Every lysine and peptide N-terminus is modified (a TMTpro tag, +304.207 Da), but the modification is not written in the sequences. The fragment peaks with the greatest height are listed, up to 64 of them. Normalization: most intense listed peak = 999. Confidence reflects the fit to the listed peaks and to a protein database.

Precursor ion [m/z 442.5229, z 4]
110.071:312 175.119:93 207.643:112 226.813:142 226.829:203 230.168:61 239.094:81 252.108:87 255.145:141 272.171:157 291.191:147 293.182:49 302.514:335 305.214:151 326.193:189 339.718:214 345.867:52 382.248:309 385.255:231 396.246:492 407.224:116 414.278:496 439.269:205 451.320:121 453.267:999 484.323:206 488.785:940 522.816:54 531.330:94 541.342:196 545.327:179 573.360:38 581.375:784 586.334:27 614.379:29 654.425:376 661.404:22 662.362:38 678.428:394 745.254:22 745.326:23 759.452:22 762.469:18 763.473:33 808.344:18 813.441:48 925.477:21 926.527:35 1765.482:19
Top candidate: HVLHNALPPVIPR
Certainty: 0.99
Theoretical neutral mass: 1766.0640 Da
Precursor mass error: -0.8 ppm
Cleavages seen: 11 of 12
Observed mass: 1766.062 Da
Explained peaks:
175.119: y1
272.171: y2
385.255: y3
484.323: y4
581.375: y5
291.191: y5++
678.428: y6
339.718: y6++
541.342: b2
654.425: b3
396.246: b4++
453.267: b5++
302.514: b5+++
488.785: b6++
326.193: b6+++
545.327: b7++
255.145: y2-NH3
661.404: y6-NH3
414.278: a1
252.108: internal HN
110.071: H immonium
305.214: cleaved tag

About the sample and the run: The sample was digested using trypsin. Instrument of acquisition: Orbitrap Fusion Lumos.